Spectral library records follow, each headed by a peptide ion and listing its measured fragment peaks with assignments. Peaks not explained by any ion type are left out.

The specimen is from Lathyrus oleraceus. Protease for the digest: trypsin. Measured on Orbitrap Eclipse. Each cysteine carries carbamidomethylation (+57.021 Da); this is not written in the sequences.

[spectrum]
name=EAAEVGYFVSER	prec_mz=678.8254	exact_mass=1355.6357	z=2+
# peak_mz,Int.,Ion
1156.564,120,y(10)
1085.521,171,y(9)
956.482,438,y(8)
857.414,1000,y(7)
800.395,129,y(6)
637.330,188,y(5)
539.242,25,b(6)-H2O
490.262,79,y(4)
401.166,103,b(4)
391.193,95,y(3)
383.156,106,b(4)-H2O
374.165,25,y(3)-NH3
368.159,29,int GYF
300.155,51,int AEV
272.123,62,b(3)
254.114,34,b(3)-H2O
201.086,282,b(2)
183.076,59,b(2)-H2O
175.118,71,y(1)
173.092,126,a(2)
136.075,103,imm Y
120.080,43,imm F
102.054,53,a(1)
Chance of being right: 99%

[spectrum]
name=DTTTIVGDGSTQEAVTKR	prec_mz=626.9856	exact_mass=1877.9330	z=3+
# peak_mz,Int.,Ion
1347.685,99,y(13)
1248.618,334,y(12)
1191.596,76,y(11)
1076.569,168,y(10)
1019.548,92,y(9)
932.516,223,y(8)
831.938,93,y(16)++
831.470,272,y(7)
814.440,85,y(7)-NH3
781.915,179,y(15)++ isotope
781.414,153,y(15)++
731.392,282,y(14)++ isotope
730.890,267,y(14)++
703.411,344,y(6)
674.348,1000,y(13)++
665.842,113,y(13)-H2O++ isotope
665.343,99,y(13)-H2O++
624.814,748,y(12)++
615.809,77,y(12)-H2O++
596.304,146,y(11)++
574.369,287,y(5)
538.790,261,y(10)++
514.252,143,b(5)-H2O
503.331,132,y(4)
404.263,228,y(3)
401.168,386,b(4)-H2O
300.120,200,b(3)-H2O
217.082,167,b(2)
199.071,134,b(2)-H2O
189.087,232,a(2)
175.119,121,y(1)
Chance of being right: 99%